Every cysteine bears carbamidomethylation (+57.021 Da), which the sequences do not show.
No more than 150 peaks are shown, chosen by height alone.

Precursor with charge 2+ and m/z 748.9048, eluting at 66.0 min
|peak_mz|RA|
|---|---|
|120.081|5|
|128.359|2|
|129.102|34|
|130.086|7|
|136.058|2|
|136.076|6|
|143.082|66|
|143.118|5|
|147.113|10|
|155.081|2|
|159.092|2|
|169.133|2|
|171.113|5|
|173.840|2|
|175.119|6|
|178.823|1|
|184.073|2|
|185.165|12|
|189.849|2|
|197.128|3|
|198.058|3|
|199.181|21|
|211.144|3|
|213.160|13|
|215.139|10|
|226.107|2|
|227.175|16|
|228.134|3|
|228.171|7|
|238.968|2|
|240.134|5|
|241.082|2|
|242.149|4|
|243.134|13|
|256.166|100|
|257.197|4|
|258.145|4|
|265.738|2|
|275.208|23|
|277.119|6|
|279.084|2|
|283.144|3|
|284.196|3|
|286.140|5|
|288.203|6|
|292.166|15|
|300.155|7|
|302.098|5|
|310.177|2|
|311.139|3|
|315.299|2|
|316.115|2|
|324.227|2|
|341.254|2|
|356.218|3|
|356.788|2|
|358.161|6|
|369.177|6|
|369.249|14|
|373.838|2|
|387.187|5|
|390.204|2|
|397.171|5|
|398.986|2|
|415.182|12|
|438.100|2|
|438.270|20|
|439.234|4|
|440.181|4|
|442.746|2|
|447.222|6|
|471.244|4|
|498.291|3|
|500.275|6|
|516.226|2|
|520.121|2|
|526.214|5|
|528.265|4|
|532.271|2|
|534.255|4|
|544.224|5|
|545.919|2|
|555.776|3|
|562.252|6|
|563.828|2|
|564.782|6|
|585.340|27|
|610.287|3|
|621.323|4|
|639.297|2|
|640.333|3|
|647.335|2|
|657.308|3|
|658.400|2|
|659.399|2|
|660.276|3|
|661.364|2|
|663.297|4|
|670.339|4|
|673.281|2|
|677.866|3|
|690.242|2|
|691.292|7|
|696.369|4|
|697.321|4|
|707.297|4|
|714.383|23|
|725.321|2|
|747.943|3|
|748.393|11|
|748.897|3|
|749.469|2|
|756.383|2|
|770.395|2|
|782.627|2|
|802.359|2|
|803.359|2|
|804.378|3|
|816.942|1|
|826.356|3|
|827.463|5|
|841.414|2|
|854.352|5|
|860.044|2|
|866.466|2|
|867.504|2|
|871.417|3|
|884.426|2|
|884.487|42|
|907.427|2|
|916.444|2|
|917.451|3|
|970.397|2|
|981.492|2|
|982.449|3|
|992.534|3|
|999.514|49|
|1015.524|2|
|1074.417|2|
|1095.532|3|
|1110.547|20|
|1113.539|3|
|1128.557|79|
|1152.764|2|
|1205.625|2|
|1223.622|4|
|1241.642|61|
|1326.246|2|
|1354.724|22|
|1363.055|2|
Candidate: [Carbamyl]-VLLEDGIEFYKK
Conf.: confident
Modified residues: carbamylation on the N-terminus
Formula: C70H109N15O21
Calculated mass: 1495.7922 Da
Share of listed intensity explained: 74%
Bonds covered: 11 of 11
Source protein: Pleckstrin (PLEK, P08567)
Residues: 27-38
Measured neutral mass: 1495.795 Da
Stretches of unproven order: none
Peaks accounted for: 120.08 = Imm-F; 129.10 = y1-H2O; 130.09 = y1-NH3; 136.08 = Imm-Y; 143.08 = b1; 143.12 = internal-GI-CO; 147.11 = y1; 171.11 = internal-GI; 199.18 = internal-LL-CO; 215.14 = internal-LE-CO; 227.18 = internal-LL; 228.17 = a2; 243.13 = internal-LE; 256.17 = b2; 257.20 = y2-H2O; 275.21 = y2; 277.12 = internal-EF; 283.14 = internal-FY-CO; 286.14 = internal-DGI; 292.17 = internal-YK; 300.16 = internal-GIE; 302.10 = internal-EDG; 311.14 = internal-FY; 341.25 = a3; 356.22 = internal-LLE; 358.16 = internal-LED; 369.25 = b3; 390.20 = internal-IEF; 415.18 = internal-LEDG; 438.27 = y3; 439.23 = internal-FYK; 440.18 = internal-EFY; 442.75 = y7^2; 447.22 = internal-GIEF; 471.24 = internal-LLED; 498.29 = b4; 555.78 = y9-H2O^2; 564.78 = y9^2; 585.34 = y4; 621.32 = y10^2; 670.34 = b6; 677.87 = y11^2; 696.37 = y5-H2O; 714.38 = y5; 827.46 = y6; 884.49 = y7; 999.51 = y8; 1110.55 = y9-H2O; 1128.56 = y9; 1223.62 = y10-H2O; 1241.64 = y10; 1354.72 = y11

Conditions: Taxonomy: Homo sapiens. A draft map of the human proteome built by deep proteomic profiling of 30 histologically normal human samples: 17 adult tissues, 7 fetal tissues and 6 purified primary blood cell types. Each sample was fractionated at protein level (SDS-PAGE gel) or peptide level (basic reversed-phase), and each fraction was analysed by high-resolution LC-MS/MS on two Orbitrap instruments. Sample conditions: clinical group: histologically normal; time: adult; material: natural killer cells; extract: basic reversed-phase peptide fractionation; method: basic reversed-phase fractionation, LTQ Orbitrap Elite; fraction: 03. Frag. method: HCD.